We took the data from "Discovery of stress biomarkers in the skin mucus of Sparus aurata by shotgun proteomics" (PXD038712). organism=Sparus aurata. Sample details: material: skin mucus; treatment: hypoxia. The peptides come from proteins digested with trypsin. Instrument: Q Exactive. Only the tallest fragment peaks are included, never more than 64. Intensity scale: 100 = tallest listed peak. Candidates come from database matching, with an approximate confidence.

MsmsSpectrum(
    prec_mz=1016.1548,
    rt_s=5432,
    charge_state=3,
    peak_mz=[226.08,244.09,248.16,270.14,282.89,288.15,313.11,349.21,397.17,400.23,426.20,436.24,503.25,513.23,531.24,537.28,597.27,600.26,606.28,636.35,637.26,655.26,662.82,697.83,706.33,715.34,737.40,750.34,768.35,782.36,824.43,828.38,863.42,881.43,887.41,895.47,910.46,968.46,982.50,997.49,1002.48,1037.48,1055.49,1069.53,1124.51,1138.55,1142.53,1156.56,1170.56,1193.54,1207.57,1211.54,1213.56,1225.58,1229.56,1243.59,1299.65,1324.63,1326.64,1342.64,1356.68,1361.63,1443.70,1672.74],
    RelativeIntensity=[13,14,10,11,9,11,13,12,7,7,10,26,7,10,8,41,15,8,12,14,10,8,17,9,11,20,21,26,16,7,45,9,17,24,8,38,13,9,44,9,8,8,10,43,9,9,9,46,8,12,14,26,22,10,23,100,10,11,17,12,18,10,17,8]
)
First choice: LLDGE[-18.0106]GGGSISSSSLSSSSLSSSSASTVTSTTK
Match confidence: 40%
Alternatives: LLD[-18.0106]GEGGGSISSSSLSSSSLSSSSASTVTSTTK (30%); LLDGEGGGS[-18.0106]ISSSSLSSSSLSSSSASTVTSTTK (10%)
Localization is not certain.
Peak assignments for the first candidate: 226.08 -> internal GE[-18.0106]G, 248.16 -> y2, 270.14 -> internal SIS-H2O, 288.15 -> internal SIS, 349.21 -> y3, 397.17 -> internal LDGE[-18.0106], 436.24 -> y4, 537.28 -> y5, 606.28 -> b7-H2O, 636.35 -> y6, 737.40 -> y7, 750.34 -> b9-H2O, 768.35 -> b9, 824.43 -> y8, 863.42 -> b10-H2O, 881.43 -> b10, 895.47 -> y9, 968.46 -> b11, 982.50 -> y10, 1037.48 -> b12-H2O, 1055.49 -> b12, 1069.53 -> y11, 1124.51 -> b13-H2O, 1138.55 -> y12-H2O, 1142.53 -> b13, 1156.56 -> y12, 1211.54 -> b14-H2O, 1225.58 -> y13-H2O, 1229.56 -> b14, 1243.59 -> y13, 1342.64 -> b15, 1356.68 -> y14, 1443.70 -> y15, 1672.74 -> b19-H2O